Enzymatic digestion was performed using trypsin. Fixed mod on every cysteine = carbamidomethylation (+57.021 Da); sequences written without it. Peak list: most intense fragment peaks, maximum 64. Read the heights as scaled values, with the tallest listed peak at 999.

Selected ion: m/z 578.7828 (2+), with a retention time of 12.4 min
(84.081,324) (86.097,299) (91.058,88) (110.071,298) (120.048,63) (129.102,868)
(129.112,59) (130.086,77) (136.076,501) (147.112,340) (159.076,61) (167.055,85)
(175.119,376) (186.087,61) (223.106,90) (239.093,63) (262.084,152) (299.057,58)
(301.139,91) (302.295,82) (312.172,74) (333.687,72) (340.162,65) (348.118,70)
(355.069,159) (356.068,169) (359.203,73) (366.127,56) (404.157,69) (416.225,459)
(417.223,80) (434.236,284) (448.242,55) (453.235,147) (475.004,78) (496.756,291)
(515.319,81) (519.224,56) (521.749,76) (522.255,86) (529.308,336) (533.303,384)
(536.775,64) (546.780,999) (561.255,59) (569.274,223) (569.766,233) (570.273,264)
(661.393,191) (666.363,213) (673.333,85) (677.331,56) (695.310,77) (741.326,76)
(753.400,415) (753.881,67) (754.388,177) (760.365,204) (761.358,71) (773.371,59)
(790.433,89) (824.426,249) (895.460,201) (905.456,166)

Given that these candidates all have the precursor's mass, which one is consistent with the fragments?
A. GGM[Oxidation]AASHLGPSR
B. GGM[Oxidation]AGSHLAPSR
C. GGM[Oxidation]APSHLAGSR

Option: A; peptide: GGM[Oxidation]AASHLGPSR.

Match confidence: 99%
Assignments: y1 (175.119); y3 (359.203); y4 (416.225); y5 (529.308); y6 (666.363); y6^2+ (333.687); y7 (753.400); y8 (824.426); y9 (895.460); y9^2+ (448.242); y10^2+ (521.749); b3 (262.084); b5 (404.157); b8 (741.326); b5-64 (340.162); b8-64 (677.331); parent-64^2+ (546.780); parent-18^2+ (569.766); parent-17^2+ (570.273); immonium L/I (86.097); immonium H (110.071); immonium R (129.112); y10^2+ M+1 (522.255)